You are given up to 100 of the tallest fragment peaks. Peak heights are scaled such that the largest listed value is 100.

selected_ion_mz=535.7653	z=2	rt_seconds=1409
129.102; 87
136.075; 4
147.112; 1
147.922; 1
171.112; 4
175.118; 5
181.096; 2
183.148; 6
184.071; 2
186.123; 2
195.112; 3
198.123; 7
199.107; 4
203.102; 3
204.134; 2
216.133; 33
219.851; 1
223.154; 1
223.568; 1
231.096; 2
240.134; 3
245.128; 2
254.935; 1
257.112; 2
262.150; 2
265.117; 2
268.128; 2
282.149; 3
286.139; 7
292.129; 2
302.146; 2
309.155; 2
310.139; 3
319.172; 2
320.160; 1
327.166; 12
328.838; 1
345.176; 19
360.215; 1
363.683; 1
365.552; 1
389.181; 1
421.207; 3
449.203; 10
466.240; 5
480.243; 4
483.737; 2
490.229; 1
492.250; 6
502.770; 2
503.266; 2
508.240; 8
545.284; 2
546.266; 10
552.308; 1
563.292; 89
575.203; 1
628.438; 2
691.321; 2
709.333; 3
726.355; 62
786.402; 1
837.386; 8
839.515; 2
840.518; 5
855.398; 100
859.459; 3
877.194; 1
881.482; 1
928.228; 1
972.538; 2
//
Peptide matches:
- SKEYPFGSR (secure)
Modifications: none; Calculated monoisotopic mass: 1069.5193 Da; Error: -3.0 ppm; Share of listed intensity explained: 69%; Cleavages seen: 8 of 8; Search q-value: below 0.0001; From protein: Arginase (Fjoh_1852, A5FIU4)
Annotated peaks: 175.118 y_1, 262.150 y_2, 319.172 y_3, 466.240 y_4, 563.292 y_5, 282.149 y_5++, 726.355 y_6, 363.683 y_6++, 855.398 y_7, 492.250 y_8++, 216.133 b_2, 345.176 b_3, 508.240 b_4, 302.146 y_3-NH3, 545.284 y_5-H2O, 546.266 y_5-NH3, 709.333 y_6-NH3, 837.386 y_7-H2O, 483.737 y_8-NH3++, 198.123 b_2-H2O, 199.107 b_2-NH3, 327.166 b_3-H2O, 490.229 b_4-H2O, 480.243 a_4, 245.128 int PF, 292.129 int FGS, 389.181 int PFGS, 421.207 int KEY, 136.075 imm. Y

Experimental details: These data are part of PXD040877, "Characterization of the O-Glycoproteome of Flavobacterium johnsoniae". Origin (species): Flavobacterium johnsoniae UW101. Cells fractionated into membrane, soluble and culture fluid; SDS-PAGE, 12 gel bands excised, in-gel trypsin digestion; label-free LC-MS/MS on Orbitrap Fusion Lumos. Recorded for this sample: strain: UW101; extract: SDS-PAGE gel bands, trypsin digest. The sample was digested using trypsin. Data acquired on Orbitrap Fusion Lumos.